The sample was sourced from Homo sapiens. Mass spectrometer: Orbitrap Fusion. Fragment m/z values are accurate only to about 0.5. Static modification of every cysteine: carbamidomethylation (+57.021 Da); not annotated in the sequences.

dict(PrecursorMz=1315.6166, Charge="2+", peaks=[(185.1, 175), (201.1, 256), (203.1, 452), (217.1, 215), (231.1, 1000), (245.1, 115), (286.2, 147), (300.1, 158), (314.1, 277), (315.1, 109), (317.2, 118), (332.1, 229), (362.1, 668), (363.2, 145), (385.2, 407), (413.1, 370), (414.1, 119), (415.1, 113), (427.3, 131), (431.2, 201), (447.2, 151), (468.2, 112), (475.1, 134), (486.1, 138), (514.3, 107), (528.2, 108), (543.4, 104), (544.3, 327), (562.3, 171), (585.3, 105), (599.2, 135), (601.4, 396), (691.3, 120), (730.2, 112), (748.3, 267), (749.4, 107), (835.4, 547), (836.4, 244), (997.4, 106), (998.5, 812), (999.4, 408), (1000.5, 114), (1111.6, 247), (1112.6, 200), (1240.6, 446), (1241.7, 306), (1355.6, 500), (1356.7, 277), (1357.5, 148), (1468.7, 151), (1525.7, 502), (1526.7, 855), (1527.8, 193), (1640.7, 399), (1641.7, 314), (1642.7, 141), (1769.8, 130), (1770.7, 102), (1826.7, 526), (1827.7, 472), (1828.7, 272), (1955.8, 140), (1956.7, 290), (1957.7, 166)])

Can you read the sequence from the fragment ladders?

A neutral mass of 2629.219 Da follows from the precursor at m/z 1315.6166 with charge 2+.

y series, read from the C-terminus, beginning at water plus a proton (19.018):
y 185.1: +166.1 = an open gap
y 385.2: +200.1 = a gap that fits A + E, or L/I + S, or T + V (order open)
y 514.3: +129.1 = E
y 601.4: +87.1 = S
y 748.3: +146.9 = F
y 835.4: +87.1 = S
y 998.5: +163.1 = Y
y 1111.6: +113.1 = L/I
y 1240.6: +129.0 = E
y 1355.6: +115.0 = D
y 1468.7: +113.1 = L/I
y 1525.7: +57.0 = G
y 1640.7: +115.0 = D
y 1769.8: +129.1 = E
y 1826.7: +56.9 = G
y 1955.8: +129.1 = E
Intact peptide (MH+) less the final y ion: 674.4 = an open gap

The b-ion series, read from the N-terminus, with a start of 1.007 (one proton):
b2 231.1: +230.1 = a gap that fits D + D, or E + T, or M + V (order open)
b3 362.1: +131.0 = M
b4 475.1: +113.0 = L/I
b5 562.3: +87.2 = S

The complement of y 1955.8 lies 113.1 from b 562.3: L/I

From these steps alone: [gap 230.1]MLSLEGEDGLDELYSFSE[gap 200.1][gap 166.1]. Leu and Ile weigh the same, so both are written L.

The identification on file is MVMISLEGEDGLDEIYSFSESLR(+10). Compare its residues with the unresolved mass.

230.1: MV, 230.109 by calculation
200.1: SL, 200.116 by calculation
166.1: R(+10), 166.109 by calculation
Peptide mass: 2629.217 Da (calculated).

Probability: 99%
Peaks accounted for:
m/z 185.1: y1
m/z 203.1: a2
m/z 231.1: b2
m/z 362.1: b3
m/z 363.2: b3 M+1
m/z 385.2: y3
m/z 447.2: a4
m/z 475.1: b4
m/z 514.3: y4
m/z 544.3: b5-H2O
m/z 562.3: b5
m/z 601.4: y5
m/z 748.3: y6
m/z 749.4: y6 M+1
m/z 835.4: y7
m/z 836.4: y7 M+1
m/z 998.5: y8
m/z 999.4: y8 M+1
m/z 1111.6: y9
m/z 1112.6: y9 M+1
m/z 1240.6: y10
m/z 1241.7: y10 M+1
m/z 1355.6: y11
m/z 1356.7: y11 M+1
m/z 1468.7: y12
m/z 1525.7: y13
m/z 1640.7: y14
m/z 1641.7: y14 M+1
m/z 1769.8: y15
m/z 1770.7: y15 M+1
m/z 1826.7: y16
m/z 1827.7: y16 M+1
m/z 1955.8: y17